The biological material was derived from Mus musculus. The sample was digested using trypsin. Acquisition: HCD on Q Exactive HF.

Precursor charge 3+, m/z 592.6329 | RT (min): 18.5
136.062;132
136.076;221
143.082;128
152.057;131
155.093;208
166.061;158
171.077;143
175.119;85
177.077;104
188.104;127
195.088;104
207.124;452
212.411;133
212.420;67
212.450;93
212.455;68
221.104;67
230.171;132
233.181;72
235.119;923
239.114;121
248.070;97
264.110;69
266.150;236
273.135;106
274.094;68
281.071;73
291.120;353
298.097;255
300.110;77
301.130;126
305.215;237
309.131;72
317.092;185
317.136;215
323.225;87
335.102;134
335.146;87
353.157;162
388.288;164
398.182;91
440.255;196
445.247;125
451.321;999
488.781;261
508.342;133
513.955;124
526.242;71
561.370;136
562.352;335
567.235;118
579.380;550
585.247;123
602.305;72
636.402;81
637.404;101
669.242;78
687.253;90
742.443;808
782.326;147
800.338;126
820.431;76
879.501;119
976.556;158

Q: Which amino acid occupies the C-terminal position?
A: Lysine, K.

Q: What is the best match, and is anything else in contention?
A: NTHC(+57.02)SSLPHYQK(+304.21)
ID confidence: 99%

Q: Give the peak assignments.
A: 451.321 (y1), 579.380 (y2), 742.443 (y3), 879.501 (y4), 440.255 (y4^2), 976.556 (y5), 488.781 (y5^2), 353.157 (b3), 687.253 (b6), 800.338 (b7), 561.370 (y2-H2O), 562.352 (y2-NH3), 335.146 (b3-H2O), 669.242 (b6-H2O), 782.326 (b7-H2O), 188.104 (a2), 317.092 (internal-C(+57.02)SS-H2O), 335.102 (internal-C(+57.02)SS), 398.182 (internal-PHY), 526.242 (internal-PHYQ), 136.076 (Y immonium), 305.215 (cleaved tag)

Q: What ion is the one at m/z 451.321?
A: What appears at m/z 451.321 is y1, namely the last residue (K), charge 1+.